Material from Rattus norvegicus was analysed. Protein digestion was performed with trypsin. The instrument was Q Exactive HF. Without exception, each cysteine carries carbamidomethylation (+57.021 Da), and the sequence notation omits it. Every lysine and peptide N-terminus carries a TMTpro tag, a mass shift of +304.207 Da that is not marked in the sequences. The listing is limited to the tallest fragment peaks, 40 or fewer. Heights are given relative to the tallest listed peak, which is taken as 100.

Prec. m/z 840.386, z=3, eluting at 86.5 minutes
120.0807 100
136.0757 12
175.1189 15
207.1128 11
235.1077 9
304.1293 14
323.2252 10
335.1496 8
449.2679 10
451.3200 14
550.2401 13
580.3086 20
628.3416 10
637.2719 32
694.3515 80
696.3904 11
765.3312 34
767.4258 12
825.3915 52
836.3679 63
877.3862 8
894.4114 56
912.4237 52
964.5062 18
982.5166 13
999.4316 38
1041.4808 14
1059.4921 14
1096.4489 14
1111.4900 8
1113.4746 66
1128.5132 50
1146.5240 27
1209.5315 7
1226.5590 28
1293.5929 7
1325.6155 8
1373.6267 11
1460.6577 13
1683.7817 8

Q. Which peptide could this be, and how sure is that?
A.
* SGMNMSFSFLNYAQSSQCR 0.99

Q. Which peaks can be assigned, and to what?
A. 175.1189 is y1 | 335.1496 is y2 | 550.2401 is y4 | 637.2719 is y5 | 765.3312 is y6 | 836.3679 is y7 | 999.4316 is y8 | 1113.4746 is y9 | 1226.5590 is y10 | 1373.6267 is y11 | 1460.6577 is y12 | 449.2679 is b2 | 580.3086 is b3 | 694.3515 is b4 | 825.3915 is b5 | 912.4237 is b6 | 1059.4921 is b7 | 1146.5240 is b8 | 1293.5929 is b9 | 1683.7817 is b12 | 1096.4489 is y9-17 | 1209.5315 is y10-17 | 894.4114 is b6-18 | 1041.4808 is b7-18 | 1128.5132 is b8-18 | 207.1128 is SF-28 internal | 235.1077 is SF internal | 120.0807 is F immonium | 136.0757 is Y immonium

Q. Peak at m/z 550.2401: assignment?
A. m/z 550.2401 is assigned as y4, that is, the last 4 residues (SQCR), charge 1+.

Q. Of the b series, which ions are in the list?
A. b2, b3, b4, b5, b6, b7, b8, b9 and b12.

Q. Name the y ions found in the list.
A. y1, y2, y4, y5, y6, y7, y8, y9, y10, y11 and y12.